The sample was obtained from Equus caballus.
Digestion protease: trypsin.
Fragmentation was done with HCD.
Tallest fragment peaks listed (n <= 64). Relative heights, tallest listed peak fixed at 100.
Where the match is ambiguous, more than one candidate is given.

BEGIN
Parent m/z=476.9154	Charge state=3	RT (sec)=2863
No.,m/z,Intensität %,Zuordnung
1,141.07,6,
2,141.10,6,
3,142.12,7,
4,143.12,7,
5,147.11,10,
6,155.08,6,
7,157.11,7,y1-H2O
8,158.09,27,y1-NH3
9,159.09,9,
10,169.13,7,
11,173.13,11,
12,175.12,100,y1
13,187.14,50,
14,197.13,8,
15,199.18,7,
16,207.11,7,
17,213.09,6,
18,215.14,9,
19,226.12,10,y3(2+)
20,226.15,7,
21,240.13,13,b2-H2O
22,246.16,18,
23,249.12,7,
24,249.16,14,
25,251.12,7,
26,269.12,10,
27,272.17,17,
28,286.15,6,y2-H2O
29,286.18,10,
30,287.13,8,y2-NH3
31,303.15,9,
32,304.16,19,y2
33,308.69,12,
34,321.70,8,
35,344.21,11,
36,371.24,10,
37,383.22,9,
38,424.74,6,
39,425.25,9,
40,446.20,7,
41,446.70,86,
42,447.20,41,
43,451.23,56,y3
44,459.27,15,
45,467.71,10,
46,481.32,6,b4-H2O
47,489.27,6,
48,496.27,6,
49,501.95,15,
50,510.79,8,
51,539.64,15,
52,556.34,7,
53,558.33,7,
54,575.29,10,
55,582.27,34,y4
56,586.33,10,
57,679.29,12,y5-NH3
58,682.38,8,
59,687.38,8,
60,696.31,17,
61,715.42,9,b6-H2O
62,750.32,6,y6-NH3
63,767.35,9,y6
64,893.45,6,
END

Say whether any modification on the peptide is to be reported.
No, none to report.

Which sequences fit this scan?
EKKLYANMFER (0.99)

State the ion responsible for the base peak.
Assignment for m/z 175.12: y1, i.e. the last residue (R), charge 1+.

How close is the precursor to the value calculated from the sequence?
The calculated m/z equals 476.9150; accordingly, the error equals +0.9 ppm.

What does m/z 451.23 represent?
It is y3 at m/z 451.23: the last 3 residues (FER), charge 1+.

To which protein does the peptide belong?
peptidylprolyl isomerase (FKBP4, A0A3Q2HX27), residues 407 to 417.